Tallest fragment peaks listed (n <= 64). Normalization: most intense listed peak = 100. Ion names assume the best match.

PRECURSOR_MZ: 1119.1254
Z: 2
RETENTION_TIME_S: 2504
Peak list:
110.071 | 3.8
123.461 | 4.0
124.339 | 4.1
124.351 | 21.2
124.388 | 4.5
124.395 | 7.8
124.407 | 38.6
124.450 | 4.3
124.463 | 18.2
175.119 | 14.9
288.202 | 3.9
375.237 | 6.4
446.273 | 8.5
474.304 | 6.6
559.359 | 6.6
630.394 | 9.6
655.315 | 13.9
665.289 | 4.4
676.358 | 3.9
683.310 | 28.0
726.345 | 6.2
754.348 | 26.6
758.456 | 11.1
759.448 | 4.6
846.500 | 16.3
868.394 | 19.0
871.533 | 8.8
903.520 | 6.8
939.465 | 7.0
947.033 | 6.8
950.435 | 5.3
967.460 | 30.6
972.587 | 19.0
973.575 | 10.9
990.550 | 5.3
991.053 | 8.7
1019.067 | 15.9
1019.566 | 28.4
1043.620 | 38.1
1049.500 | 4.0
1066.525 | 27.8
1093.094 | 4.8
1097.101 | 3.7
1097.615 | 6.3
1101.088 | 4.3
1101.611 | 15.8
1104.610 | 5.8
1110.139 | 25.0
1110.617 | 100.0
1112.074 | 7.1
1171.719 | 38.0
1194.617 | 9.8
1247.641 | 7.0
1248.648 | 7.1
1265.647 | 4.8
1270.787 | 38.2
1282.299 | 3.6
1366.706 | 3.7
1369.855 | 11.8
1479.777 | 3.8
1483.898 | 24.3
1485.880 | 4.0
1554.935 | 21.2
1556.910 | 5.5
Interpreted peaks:
immonium H: 110.071
y1: 175.119
y2: 288.202
y3: 375.237
y4: 446.273
y5: 559.359
y6: 630.394
a7: 655.315
b7: 683.310
b8: 754.348
y7: 758.456
y16^2: 846.500
b9: 868.394
y8: 871.533
y17^2: 903.520
a10: 939.465
y18^2: 947.033
b10-17: 950.435
b10: 967.460
y9: 972.587
y19^2: 990.550
y19^2 isotope: 991.053
y20^2: 1019.067
y20^2 isotope: 1019.566
y10: 1043.620
b11-17: 1049.500
b11: 1066.525
prec-17^2: 1110.617
y11: 1171.719
b12: 1194.617
b13-18: 1247.641
b13-17: 1248.648
b13: 1265.647
y12: 1270.787
b14: 1366.706
y13: 1369.855
b15: 1479.777
y14: 1483.898
y15: 1554.935
Likeliest peptide: SLGSSNHANVVKATLQALASLR
Conf.: 99%
Lower-ranked matches: none close
PTMs: none
Molecular formula: C95H165N31O31
Precursor mass error: +3.3 ppm
Matched intensity: 74%
Bond coverage: 20 of 21
Residues whose order the peaks leave open: S1-L2

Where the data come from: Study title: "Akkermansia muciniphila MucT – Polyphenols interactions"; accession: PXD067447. The analysed material came from Akkermansia muciniphila ATCC BAA-835. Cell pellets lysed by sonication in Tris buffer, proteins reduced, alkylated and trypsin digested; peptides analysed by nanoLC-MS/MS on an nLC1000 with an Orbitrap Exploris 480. Recorded for this sample: strain: MucT (ATCC BAA-835); material: cells; medium: basal medium; treatment: vehicle control; time: 21 h. Proteins were proteolysed with trypsin. The instrument was Orbitrap Exploris 480, and the fragmentation method was HCD.